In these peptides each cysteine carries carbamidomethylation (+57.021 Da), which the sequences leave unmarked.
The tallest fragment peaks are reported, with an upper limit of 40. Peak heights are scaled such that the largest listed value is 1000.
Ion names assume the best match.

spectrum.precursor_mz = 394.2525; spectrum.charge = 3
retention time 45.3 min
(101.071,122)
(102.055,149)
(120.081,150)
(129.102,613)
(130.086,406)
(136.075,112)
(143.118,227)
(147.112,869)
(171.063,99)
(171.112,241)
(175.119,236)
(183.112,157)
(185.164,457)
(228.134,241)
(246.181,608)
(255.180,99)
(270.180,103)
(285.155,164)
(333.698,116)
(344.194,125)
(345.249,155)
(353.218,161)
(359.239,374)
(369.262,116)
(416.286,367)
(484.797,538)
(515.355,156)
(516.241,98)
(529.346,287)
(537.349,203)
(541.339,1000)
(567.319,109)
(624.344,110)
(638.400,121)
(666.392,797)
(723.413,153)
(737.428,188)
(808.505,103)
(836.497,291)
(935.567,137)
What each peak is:
147.112  y1
246.181  y2
345.249  y3
416.286  y4
515.355  y5
484.797  y9^2
541.339  y10^2
369.262  b3
537.349  b5
666.392  b6
333.698  b6^2
836.497  b8
935.567  b9
129.102  y1-H2O
130.086  y1-NH3
185.164  a2
638.400  a6
808.505  a8
143.118  int. VA-CO
171.112  int. VA
270.180  int. VAV
102.055  Imm-E
Possible peptides:
  VIRPAEVAVVK	99%
Mods: none
Calculated mass: 1179.7339 Da
Protein match: GrpE protein homolog (Mp_7g19490, A0AAF6C1G5)
Order taken from the database: P4-A5

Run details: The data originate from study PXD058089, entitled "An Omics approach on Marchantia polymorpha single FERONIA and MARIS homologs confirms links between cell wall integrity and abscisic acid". Biological source: Marchantia polymorpha. Sample conditions: run type: fraction series; material: thallus with rhizoids; pooled conditions: Tak-1, Tak-2, Mpfer-1, Mpmri-1; extract: strong cation exchange fractionation; fraction: SCX fraction 8. Protease used: trypsin. The instrument was Q Exactive Plus, and the fragmentation method was HCD.